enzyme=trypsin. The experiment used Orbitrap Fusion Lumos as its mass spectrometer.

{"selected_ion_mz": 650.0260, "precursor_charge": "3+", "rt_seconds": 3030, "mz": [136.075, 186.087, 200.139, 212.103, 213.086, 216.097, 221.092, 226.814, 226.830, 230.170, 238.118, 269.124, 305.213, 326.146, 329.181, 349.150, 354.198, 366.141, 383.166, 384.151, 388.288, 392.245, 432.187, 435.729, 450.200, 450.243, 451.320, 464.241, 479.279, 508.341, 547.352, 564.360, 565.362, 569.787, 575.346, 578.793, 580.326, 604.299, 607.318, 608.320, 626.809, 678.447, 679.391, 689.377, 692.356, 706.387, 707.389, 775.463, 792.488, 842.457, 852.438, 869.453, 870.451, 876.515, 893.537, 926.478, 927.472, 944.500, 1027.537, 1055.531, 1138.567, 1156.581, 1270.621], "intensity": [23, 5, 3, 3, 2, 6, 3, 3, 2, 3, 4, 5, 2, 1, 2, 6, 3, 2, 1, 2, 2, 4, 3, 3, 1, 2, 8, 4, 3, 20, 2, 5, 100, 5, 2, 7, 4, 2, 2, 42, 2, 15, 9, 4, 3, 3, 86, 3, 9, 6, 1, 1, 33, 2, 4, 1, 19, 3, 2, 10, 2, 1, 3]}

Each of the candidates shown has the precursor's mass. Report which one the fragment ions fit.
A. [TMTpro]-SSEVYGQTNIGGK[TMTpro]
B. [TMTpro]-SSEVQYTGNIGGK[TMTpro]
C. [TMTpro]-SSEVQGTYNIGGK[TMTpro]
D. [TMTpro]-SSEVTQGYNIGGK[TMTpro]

(A)
Match counts for b and y ions: 15 for A, 11 for B, 11 for C and 11 for D.

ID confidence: very strong, 99%
Assigned peaks: 136.075 = Y immonium, 186.087 = int(GQ), 216.097 = int(TN), 221.092 = int(YG), 305.213 = intact tag, 329.181 = int(TNI), 349.150 = int(YGQ), 392.245 = b1, 450.200 = int(YGQT), 451.320 = y1, 479.279 = b2, 508.341 = y2, 547.352 = y3-H2O, 565.362 = y3, 580.326 = a3, 608.320 = b3, 678.447 = y4, 679.391 = a4, 689.377 = b4-H2O, 707.389 = b4, 775.463 = y5-NH3, 792.488 = y5, 842.457 = a5, 852.438 = b5-H2O, 870.451 = b5, 876.515 = y6-NH3, 893.537 = y6, 927.472 = b6, 1027.537 = a7, 1055.531 = b7, 1138.567 = b8-H2O, 1156.581 = b8, 1270.621 = b9